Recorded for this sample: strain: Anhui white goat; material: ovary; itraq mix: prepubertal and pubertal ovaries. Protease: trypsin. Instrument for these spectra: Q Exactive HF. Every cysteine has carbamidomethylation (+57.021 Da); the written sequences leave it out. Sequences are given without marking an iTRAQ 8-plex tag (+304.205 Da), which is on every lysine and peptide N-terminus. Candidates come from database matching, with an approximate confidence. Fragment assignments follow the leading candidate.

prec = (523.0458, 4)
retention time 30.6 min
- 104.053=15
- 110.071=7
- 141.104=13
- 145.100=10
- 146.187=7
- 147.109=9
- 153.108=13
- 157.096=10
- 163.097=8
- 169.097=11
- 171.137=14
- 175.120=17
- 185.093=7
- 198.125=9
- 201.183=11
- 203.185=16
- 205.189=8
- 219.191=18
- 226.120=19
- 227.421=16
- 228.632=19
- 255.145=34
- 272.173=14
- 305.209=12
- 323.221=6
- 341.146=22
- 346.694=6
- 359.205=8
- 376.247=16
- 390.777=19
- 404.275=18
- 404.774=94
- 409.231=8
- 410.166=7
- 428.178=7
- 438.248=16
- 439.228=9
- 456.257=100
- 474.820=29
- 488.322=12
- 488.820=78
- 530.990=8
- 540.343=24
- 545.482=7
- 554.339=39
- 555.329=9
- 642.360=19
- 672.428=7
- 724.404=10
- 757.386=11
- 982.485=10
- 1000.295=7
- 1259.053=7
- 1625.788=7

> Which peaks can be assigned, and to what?
* 104.053 = M immonium
* 141.104 = int PA-CO
* 157.096 = int PS-CO
* 169.097 = int PA
* 175.120 = y1
* 185.093 = int PS
* 198.125 = int PQ-CO
* 226.120 = int PQ
* 228.632 = y4 2+
* 255.145 = y2-NH3
* 272.173 = y2
* 341.146 = int PQD
* 359.205 = y3
* 376.247 = b1
* 404.774 = b2 2+
* 428.178 = int PQDS
* 438.248 = y4-H2O
* 439.228 = y4-NH3
* 456.257 = y4
* 488.820 = b4 2+
* 554.339 = b5 2+
* 555.329 = y5
* 642.360 = y6
* 724.404 = b8 2+
* 757.386 = y7
* 982.485 = y9

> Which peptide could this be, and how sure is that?
AKPAMPQDSVPSPR
Confidence in the match: confident

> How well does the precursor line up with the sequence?
The expected m/z is 523.0476, making the error -3.4 ppm.